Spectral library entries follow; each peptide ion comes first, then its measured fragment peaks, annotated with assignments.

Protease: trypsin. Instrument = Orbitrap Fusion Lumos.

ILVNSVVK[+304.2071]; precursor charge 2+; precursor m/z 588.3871
199.180/277 [a2]|202.082/37 [int. NS]|213.160/42 [int. LV]|214.118/82 [int. VN]|226.816/68|
226.831/31|227.175/410 [b2]|230.170/51|256.129/22|281.222/27|
283.140/164 [int. VNS-H2O]|301.151/144 [int. VNS]|305.213/64 [intact tag]|323.226/31|326.243/49 [b3]|
327.203/33 [int. LVN]|355.198/56|382.209/36|388.288/50|395.265/29|
396.223/76|400.219/41 [int. VNSV]|414.234/41 [int. LVNS]|435.243/30|450.317/24|
451.320/715 [y1]|469.755/24|475.320/39|479.262/29|492.282/24|
509.308/33 [b5-H2O]|513.305/13|527.313/28 [b5]|549.385/16|550.388/999 [y2]|
561.844/19|579.378/14 [prec-H2O^2+]|580.383/15|649.457/217 [y3]|661.384/22|
692.464/13|718.486/12|732.422/46|736.488/242 [y4]|745.394/13|
746.477/13|799.619/11|801.975/11|816.475/13|832.521/30 [y5-H2O]|
833.501/50 [y5-NH3]|850.532/254 [y5]|861.495/18|867.485/12|932.570/33 [y6-NH3]|
949.599/91 [y6]|960.566/13|1014.565/63|1020.582/32|1155.947/11
Assignment confidence: secure, 99%

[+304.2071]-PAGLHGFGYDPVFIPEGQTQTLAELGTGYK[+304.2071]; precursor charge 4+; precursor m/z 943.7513
226.771/47|226.807/94|226.821/999|243.368/44|305.214/58 [intact tag]|
313.151/61|344.196/73 [int. PVF]|391.238/66|412.182/123 [int. PEGQ]|419.248/109 [b6^2+]|
451.319/375 [y1]|475.082/38|478.784/80|492.782/103 [b7^2+]|495.218/77|
513.229/110 [int. PEGQT]|521.292/73 [b8^2+]|525.267/51|588.828/92|602.825/75 [b9^2+]|
614.380/299 [y2]|641.287/92 [int. PEGQTQ]|643.410/90 [b4]|660.337/906 [b10^2+]|671.404/365 [y3]|
708.863/139 [b11^2+]|709.364/144 [b11^2+ isotope]|724.325/122|744.398/150|744.902/170|
758.396/652 [b12^2+]|772.451/162 [y4]|780.465/81 [b5]|817.935/178|829.473/620 [y5]|
831.931/741 [b13^2+]|832.432/858 [b13^2+ isotope]|888.474/520 [b14^2+]|924.853/48|984.561/65 [b7]|
1055.499/61|1071.599/81 [y7]|1094.563/76|1142.636/53 [y8]|1145.553/44|
1204.627/57|1205.669/42|1251.138/69|1282.646/48|1319.673/174 [b10]|
1586.464/40|1775.948/70 [b14]|1776.945/148 [b14 isotope]|2595.438/43|2706.767/54|
2947.779/45|2981.011/119|2981.696/65|3337.480/60
Assignment confidence: secure, 99%

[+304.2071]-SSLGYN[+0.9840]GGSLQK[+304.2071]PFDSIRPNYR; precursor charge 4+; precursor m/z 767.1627
226.812/38|226.828/76|230.170/120|233.180/30|305.214/118 [intact tag]|
323.226/33|338.182/34 [y2]|388.287/108|392.246/110 [b1]|451.321/67|
453.251/999 [y7^2+]|461.267/48 [b2-H2O]|479.279/222 [b2]|510.763/28 [y8^2+]|548.374/110|
549.277/286 [y4]|561.370/37 [int. QK[+304.2071]]|564.365/54 [a3]|574.352/25 [b3-H2O]|592.362/209 [b3]|
604.425/38|632.825/189 [y10^2+]|647.036/45|648.383/39|649.384/568 [b4]|
688.352/64 [y5-NH3]|694.717/49 [y15^3+]|713.725/959 [y16^3+]|724.755/201|746.087/253|
752.402/299|806.754/60|812.446/304 [b5]|825.765/75|830.456/58|
840.460/93 [y11-NH3^2+]|849.480/63|888.468/105 [y7-NH3]|892.472/72|905.494/322 [y7]|
927.473/509 [b6]|969.502/389|992.525/318|1003.501/73 [y8-NH3]|1041.064/76|
1061.572/95 [y16-NH3^2+]|1070.081/366 [y16^2+]|1081.071/92 [b15^2+]|1105.097/29|1108.539/38|
1110.547/48 [b9-H2O]|1119.090/91 [y17-NH3^2+]|1127.599/229 [y17^2+]|1129.558/29|1150.566/33 [y9-NH3]|
1204.611/49|1229.131/44 [y19-NH3^2+]|1234.669/58|1237.638/77 [y19^2+]|1247.615/233 [y10-NH3]|
1264.648/56 [y10]|1369.691/88 [b11]|1375.687/111|2982.023/28
Assignment confidence: secure, 99%

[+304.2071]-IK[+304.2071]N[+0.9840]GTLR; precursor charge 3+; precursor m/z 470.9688
175.119/202 [y1]|218.680/15|226.811/44|226.826/235|230.170/37|
233.180/34|243.368/19|271.176/45 [y2-NH3]|305.215/51 [intact tag]|329.235/16|
331.317/14|372.224/17 [y3-NH3]|388.288/23|389.250/23 [y3]|390.304/34 [a1]|
418.299/75 [b1]|425.804/54 [b2^2+]|434.809/46|438.788/52|446.272/999 [y4]|
483.317/156 [b3^2+]|511.829/87 [b4^2+]|515.293/58|543.288/51 [y5-H2O]|544.273/51 [y5-NH3]|
548.353/57|553.346/33 [b5-H2O^2+]|561.298/191 [y5]|562.352/191 [b5^2+]|589.864/49|
616.870/135|619.879/68|625.383/811|627.384/273|628.391/395|
639.379/58|707.409/15|707.481/29|741.988/15|745.359/16|
779.518/20|804.498/80|805.488/54|808.499/36|809.513/17|
810.510/55|962.562/18|968.581/18|1071.597/107|1083.637/56|
1088.620/380|1090.615/193|1096.632/169|1100.661/248|1102.654/102|
1116.610/74|1124.628/48|1129.656/35|1130.656/42|1284.122/19
Assignment confidence: secure, 99%